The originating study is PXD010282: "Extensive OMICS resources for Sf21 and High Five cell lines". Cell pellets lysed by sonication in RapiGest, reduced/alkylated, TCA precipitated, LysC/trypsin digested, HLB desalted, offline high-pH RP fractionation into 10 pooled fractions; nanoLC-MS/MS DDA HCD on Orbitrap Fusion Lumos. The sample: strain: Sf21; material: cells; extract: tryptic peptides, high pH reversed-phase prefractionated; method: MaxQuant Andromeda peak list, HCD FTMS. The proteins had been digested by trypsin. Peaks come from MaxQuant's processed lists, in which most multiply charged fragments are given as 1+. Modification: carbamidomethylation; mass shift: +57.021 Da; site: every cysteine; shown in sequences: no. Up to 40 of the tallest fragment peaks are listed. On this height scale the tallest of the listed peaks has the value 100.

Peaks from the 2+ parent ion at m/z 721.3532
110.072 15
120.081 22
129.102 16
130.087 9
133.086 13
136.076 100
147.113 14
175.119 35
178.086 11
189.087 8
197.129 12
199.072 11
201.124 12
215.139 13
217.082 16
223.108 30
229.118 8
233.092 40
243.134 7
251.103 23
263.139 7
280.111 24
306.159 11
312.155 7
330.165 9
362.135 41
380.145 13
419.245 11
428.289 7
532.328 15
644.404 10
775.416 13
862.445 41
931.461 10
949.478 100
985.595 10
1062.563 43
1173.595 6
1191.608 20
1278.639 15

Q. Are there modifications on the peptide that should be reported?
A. No, none.

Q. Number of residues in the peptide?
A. Peptide length = 12 residues.

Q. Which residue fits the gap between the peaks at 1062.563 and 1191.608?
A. The difference is 129.045, which corresponds to glutamate (E), residue mass 129.043.

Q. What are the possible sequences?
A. YSELSSNELLMR
Reliability: 99%
Could also be: none

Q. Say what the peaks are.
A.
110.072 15 none
120.081 22 none
129.102 16 none
130.087 9 none
133.086 13 none
136.076 100 immonium Y
147.113 14 none
175.119 35 y1
178.086 11 none
189.087 8 internal SE-CO
197.129 12 none
199.072 11 internal SE-H2O
201.124 12 internal LS
215.139 13 internal EL-CO
217.082 16 internal SE
223.108 30 a2
229.118 8 none
233.092 40 b2-H2O
243.134 7 internal EL
251.103 23 b2
263.139 7 none
280.111 24 none
306.159 11 y2
312.155 7 internal SEL-H2O
330.165 9 internal SEL
362.135 41 b3-H2O
380.145 13 b3
419.245 11 y3
428.289 7 none
532.328 15 y4
644.404 10 none
775.416 13 y6
862.445 41 y7
931.461 10 y8-H2O
949.478 100 y8
985.595 10 none
1062.563 43 y9
1173.595 6 y10-H2O
1191.608 20 y10
1278.639 15 y11

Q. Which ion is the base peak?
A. The peak at m/z 136.076 is assigned to immonium Y, which represents the immonium ion of tyrosine.